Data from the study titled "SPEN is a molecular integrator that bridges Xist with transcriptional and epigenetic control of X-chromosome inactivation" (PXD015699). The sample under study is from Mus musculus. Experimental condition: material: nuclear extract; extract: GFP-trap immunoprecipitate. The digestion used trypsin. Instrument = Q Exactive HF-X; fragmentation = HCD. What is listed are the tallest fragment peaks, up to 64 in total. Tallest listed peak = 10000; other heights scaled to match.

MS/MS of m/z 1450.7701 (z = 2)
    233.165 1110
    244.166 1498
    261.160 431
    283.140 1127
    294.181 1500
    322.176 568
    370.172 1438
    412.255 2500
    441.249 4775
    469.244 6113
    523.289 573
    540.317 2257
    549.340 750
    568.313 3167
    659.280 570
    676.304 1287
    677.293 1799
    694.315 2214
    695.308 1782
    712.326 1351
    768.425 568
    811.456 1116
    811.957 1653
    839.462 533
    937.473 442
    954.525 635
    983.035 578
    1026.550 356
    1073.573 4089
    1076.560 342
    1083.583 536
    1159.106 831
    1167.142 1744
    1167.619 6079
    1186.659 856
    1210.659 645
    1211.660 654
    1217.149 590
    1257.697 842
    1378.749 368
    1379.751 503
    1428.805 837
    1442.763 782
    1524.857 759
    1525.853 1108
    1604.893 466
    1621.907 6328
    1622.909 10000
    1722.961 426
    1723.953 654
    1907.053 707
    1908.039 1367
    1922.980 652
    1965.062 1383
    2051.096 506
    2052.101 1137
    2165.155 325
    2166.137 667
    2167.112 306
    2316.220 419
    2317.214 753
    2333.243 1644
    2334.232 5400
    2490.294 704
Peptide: (pyro)-QPLFVPANSGPSTPPGLALPHAEVQPAPK 99%
Mods: cyclisation to pyroglutamate on the N-terminus; Monoisotopic mass: 2899.5232 Da; Precursor error: +0.8 ppm; Bonds covered: 17 of 28; Taxon: Mus musculus; Precursor neutral mass: 2899.526 Da; Residues whose order the peaks leave open: Q1-L3, P6-N8, P11-S12, P15-L17, P20-H21, E23-V24, P26-A27, P28-K29
Assigned peaks:
y2+ 244.166
int. PAN 283.140
a3+ 294.181
b3+ 322.176
int. PANS 370.172
y4+ 412.255
a4+ 441.249
b4+ 469.244
y5-NH3+ 523.289
y5+ 540.317
int. PPGLAL 549.340
b5+ 568.313
y7+ 768.425
y16++ 811.456
y16++ M+1 811.957
y8+ 839.462
b9+ 937.473
y10+ 1073.573
y11+ 1186.659
y12+ 1257.697
y15+ 1524.857
y15+ M+1 1525.853
y16-NH3+ 1604.893
y16+ 1621.907
y16+ M+1 1622.909
y17+ 1722.961
y17+ M+1 1723.953
y19+ 1907.053
y21+ 2051.096
y21+ M+1 2052.101
y24+ 2333.243